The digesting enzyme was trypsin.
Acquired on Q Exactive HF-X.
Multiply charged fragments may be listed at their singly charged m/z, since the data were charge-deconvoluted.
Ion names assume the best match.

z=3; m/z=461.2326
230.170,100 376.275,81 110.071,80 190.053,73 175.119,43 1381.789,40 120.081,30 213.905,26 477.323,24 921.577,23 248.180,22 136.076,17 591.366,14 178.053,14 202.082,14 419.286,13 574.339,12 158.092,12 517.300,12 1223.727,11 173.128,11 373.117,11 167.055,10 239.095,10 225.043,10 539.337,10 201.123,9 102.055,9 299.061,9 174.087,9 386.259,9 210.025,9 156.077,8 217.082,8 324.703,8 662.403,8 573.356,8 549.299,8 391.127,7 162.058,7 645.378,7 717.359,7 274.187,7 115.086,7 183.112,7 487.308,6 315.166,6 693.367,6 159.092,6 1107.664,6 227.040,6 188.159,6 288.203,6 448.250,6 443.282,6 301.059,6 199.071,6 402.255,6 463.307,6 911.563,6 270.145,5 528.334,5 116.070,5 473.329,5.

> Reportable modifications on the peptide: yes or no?
Yes, list acetylation on the N-terminus, oxidation on M1 and a TMT 6/10/11-plex tag on K10.

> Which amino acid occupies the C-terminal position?
Residue: lysine (K).

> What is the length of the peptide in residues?
10 residues.

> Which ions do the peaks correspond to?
{"376.28": "y1 +K(+229.16)", "477.32": "y2 +T", "591.37": "y3 +N", "662.40": "y4 +A", "190.05": "b1 +(+42.01)-M(+15.99)", "391.13": "b3 +NS", "573.36": "y3-H2O", "574.34": "y3-NH3", "645.38": "y4-NH3", "373.12": "b3-H2O", "162.06": "a1", "315.17": "internal NSL", "102.06": "E immonium", "230.17": "cleaved tag"}

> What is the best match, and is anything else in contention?
  (+42.01)-M(+15.99)NSLSEANTK(+229.16) [99%]